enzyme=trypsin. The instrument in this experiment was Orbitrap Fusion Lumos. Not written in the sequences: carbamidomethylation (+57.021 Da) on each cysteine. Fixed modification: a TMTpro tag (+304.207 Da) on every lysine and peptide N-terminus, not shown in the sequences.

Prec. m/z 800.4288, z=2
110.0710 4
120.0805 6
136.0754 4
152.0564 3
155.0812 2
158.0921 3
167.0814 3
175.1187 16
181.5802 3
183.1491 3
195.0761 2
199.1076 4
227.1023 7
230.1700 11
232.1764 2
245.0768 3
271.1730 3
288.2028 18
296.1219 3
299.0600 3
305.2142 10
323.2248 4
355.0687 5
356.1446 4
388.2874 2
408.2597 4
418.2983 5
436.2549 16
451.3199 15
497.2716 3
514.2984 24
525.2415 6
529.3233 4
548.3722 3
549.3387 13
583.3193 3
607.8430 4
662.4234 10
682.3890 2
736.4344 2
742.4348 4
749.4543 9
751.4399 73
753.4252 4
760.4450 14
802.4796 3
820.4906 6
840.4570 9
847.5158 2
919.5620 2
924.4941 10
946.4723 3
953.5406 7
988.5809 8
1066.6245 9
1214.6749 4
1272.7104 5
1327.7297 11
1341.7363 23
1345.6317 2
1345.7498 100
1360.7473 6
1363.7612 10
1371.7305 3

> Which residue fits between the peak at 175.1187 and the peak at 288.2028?
Gap 113.0841: leucine or isoleucine (L/I), residue mass 113.0841.

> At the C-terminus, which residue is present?
R, arginine.

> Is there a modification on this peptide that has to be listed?
Yes, list phosphorylation on S7.

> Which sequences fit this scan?
MLISAVS(+79.97)PEIR (prob. 99%)

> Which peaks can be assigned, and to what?
y_1+ +R 175.1187
y_2+ +I 288.2028
y_4+ +PE 514.2984
b_1+ +M 436.2549
b_2+ +L 549.3387
b_3+ +I 662.4234
b_4+ +S 749.4543
b_5+ +A 820.4906
b_6+ +V 919.5620
y_1-NH3+ 158.0921
y_2-NH3+ 271.1730
y_4-NH3+ 497.2716
y_5-H3PO4+ 583.3193
y_6-H3PO4+ 682.3890
y_7-H3PO4+ 753.4252
y_8-H3PO4+ 840.4570
y_9-H3PO4+ 953.5406
y_10-H3PO4+ 1066.6245
b_5-H2O+ 802.4796
b_7-H3PO4+ 988.5809
b_9-H3PO4+ 1214.6749
a_1+ 408.2597
prec-H3PO4++ 751.4399
int. PE-CO 199.1076
int. PE 227.1023
cleaved tag 305.2142

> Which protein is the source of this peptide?
Transcription factor E2F8 (E2f8, Q58FA4), residues 65 to 75.

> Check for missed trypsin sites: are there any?
No missed sites.

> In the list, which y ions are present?
y1, y2 and y4.

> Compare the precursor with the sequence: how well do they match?
The m/z calculates to 800.4287, so the error is +0.2 ppm.